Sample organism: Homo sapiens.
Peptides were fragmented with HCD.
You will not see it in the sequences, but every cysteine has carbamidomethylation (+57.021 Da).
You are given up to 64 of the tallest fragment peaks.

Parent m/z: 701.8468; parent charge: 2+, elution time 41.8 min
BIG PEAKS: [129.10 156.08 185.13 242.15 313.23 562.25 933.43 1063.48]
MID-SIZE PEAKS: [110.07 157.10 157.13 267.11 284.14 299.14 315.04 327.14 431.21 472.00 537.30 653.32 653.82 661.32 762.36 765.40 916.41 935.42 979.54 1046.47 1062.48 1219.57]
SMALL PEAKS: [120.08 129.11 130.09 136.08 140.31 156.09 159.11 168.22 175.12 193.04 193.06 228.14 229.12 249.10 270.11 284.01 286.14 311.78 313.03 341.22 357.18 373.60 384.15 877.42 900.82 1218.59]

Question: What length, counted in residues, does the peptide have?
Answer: It has 13 residues.

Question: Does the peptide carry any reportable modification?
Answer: Nope.

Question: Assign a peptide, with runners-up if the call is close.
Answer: LAGVEGNTVMFQH (near certain, 99%)

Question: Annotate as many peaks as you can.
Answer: imm. H at 110.07; imm. F at 120.08; internal-GV-CO at 129.10; y1 at 156.08; internal-GV at 157.10; a2 at 157.13; b2 at 185.13; internal-AGV at 228.14; internal-VE at 229.12; b3 at 242.15; y2-NH3 at 267.11; y2 at 284.14; internal-GVE at 286.14; a4 at 313.23; b4 at 341.22; internal-AGVE at 357.18; y3 at 431.21; y4 at 562.25; y5 at 661.32; y6 at 762.36; y8-NH3 at 916.41; y8 at 933.43; y9 at 1062.48; y9 isotope at 1063.48